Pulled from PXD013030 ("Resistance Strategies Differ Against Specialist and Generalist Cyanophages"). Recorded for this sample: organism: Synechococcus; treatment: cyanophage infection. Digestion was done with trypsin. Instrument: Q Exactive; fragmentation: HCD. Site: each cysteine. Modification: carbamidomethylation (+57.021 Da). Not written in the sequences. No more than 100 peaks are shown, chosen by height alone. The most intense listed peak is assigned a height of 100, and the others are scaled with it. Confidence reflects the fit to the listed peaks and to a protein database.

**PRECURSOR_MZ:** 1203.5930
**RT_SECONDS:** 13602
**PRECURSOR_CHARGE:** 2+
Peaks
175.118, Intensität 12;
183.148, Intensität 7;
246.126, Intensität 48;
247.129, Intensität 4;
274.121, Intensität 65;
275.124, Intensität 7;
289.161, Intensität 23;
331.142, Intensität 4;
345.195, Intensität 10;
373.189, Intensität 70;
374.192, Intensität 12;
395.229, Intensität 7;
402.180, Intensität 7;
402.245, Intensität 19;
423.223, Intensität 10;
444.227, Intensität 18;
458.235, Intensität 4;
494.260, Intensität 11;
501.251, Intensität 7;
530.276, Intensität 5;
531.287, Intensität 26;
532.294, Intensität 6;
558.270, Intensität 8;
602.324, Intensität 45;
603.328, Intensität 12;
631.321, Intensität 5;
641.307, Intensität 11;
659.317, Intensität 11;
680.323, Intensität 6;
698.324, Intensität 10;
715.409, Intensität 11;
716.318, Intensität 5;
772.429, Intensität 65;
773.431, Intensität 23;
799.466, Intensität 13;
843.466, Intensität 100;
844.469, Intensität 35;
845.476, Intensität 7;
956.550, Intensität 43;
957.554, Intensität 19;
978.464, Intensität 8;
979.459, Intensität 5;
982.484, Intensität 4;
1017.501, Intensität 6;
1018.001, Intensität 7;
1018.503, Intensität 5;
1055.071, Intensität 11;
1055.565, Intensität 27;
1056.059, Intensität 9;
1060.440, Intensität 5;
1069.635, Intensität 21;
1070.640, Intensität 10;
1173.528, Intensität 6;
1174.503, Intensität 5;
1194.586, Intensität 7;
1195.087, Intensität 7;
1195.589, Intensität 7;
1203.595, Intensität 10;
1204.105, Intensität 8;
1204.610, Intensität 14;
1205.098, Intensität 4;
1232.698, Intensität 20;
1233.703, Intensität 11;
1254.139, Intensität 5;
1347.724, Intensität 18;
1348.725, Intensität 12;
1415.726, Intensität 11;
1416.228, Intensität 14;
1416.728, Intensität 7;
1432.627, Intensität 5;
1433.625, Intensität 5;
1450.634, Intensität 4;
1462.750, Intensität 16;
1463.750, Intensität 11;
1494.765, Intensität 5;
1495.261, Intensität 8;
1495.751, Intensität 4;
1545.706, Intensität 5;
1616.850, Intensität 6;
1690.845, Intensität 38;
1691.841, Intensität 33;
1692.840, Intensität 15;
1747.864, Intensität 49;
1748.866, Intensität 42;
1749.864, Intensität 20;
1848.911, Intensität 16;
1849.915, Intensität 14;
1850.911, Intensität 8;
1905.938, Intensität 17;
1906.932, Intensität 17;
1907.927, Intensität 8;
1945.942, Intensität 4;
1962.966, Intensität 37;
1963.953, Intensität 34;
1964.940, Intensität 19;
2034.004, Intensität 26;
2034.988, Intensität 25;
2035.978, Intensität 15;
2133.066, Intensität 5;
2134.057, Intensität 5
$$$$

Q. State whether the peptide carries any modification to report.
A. Modifications to report: none.

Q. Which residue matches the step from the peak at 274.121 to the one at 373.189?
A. The residue mass of valine (V) is 99.068, which matches the gap of 99.068.

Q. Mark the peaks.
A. 175.118 = y1 +R, 289.161 = y2 +N, 402.245 = y3 +I, 531.287 = y4 +E, 602.324 = y5 +A, 715.409 = y6 +L, 772.429 = y7 +G, 843.466 = y8 +A, 956.550 = y9 +I, 1069.635 = y10 +L, 1232.698 = y11 +Y, 1347.724 = y12 +D, 1462.750 = y13 +D, 1690.845 = y15 +PM, 1747.864 = y16 +G, 1848.911 = y17 +T, 1905.938 = y18 +G, 1962.966 = y19 +G, 2034.004 = y20 +A, 1017.501 = y20²⁺, 2133.066 = y21 +V, 274.121 = b2 +CL, 373.189 = b3 +V, 444.227 = b4 +A, 501.251 = b5 +G, 558.270 = b6 +G, 659.317 = b7 +T, 1450.634 = b14, 641.307 = b7-H2O, 698.324 = b8-H2O, 1432.627 = b14-H2O, 1545.706 = b15-H2O, 246.126 = a2, 345.195 = a3, 530.276 = a6, 631.321 = a7, 1194.586 = parent-H2O²⁺, 1203.595 = parent²⁺, 247.129 = a2 iso1, 275.124 = b2 iso1, 374.192 = b3 iso1, 532.294 = y4 iso1, 603.328 = y5 iso1, 773.431 = y7 iso1, 844.469 = y8 iso1, 845.476 = y8 iso2, 957.554 = y9 iso1, 1018.001 = y20²⁺ iso1, 1018.503 = y20²⁺ iso2, 1070.640 = y10 iso1, 1195.087 = parent-H2O²⁺ iso1, 1195.589 = parent-H2O²⁺ iso2, 1204.105 = parent²⁺ iso1, 1204.610 = parent²⁺ iso2, 1233.703 = y11 iso1, 1348.725 = y12 iso1, 1433.625 = b14-H2O iso1, 1463.750 = y13 iso1, 1691.841 = y15 iso1, 1692.840 = y15 iso2, 1748.866 = y16 iso1, 1749.864 = y16 iso2, 1849.915 = y17 iso1, 1850.911 = y17 iso2, 1906.932 = y18 iso1, 1907.927 = y18 iso2, 1963.953 = y19 iso1, 1964.940 = y19 iso2, 2134.057 = y21 iso1

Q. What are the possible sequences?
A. CLVAGGTGPMDDYLIAGLAEINR (very high)